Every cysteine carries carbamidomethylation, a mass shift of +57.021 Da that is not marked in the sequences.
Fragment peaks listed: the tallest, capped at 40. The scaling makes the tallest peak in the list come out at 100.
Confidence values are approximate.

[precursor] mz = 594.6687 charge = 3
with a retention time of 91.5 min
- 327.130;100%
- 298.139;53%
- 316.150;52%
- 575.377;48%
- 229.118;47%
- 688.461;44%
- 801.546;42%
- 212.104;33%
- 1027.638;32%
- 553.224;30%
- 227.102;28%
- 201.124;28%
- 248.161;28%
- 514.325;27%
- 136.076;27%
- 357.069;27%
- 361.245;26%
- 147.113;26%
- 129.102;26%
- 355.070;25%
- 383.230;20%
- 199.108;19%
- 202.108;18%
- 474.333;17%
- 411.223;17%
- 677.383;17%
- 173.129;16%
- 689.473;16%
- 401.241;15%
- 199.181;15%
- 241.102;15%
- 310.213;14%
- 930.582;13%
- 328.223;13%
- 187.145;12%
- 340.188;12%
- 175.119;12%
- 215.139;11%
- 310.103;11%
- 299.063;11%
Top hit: LDSIPNDPELLTILTK
How sure: very high, 99%
Modified residues: none
Formula: C80H136N18O27
Calculated mass: 1780.9822 Da
Precursor error: +1.1 ppm
Explained intensity: 78%
Bonds covered: 12 of 15
Protein: FtsH protease (FTSH, D8LBE1)
Position in protein: 167-182
Order not fixed by the main ion series: L1-D2, P5-D7
Peak labels: 129.102: y1-H2O+; 147.113: y1+; 187.145: int(LT-CO); 199.108: int(PE-CO); 201.124: a2+; 212.104: int(PN); 215.139: int(LT); 227.102: int(PE); 229.118: b2+; 248.161: y2+; 298.139: b3-H2O+; 310.213: int(LLT-H2O); 316.150: b3+; 327.130: int(PND); 328.223: int(LLT); 340.188: int(PEL); 361.245: y3+; 411.223: b4-H2O+; 474.333: y4+; 514.325: y9++; 553.224: int(PNDPE); 575.377: y5+; 677.383: y12++; 688.461: y6+; 801.546: y7+; 930.582: y8+; 1027.638: y9+

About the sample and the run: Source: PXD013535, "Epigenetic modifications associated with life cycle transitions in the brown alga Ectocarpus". The sample was sourced from Ectocarpus siliculosus. The sample: strain: Ec32; material: histones from isolated nuclei; extract: acid-extracted histones, SDS-PAGE gel band, protease digest. Digestion of the proteins employed trypsin. Measured on Q Exactive HF-X (HCD).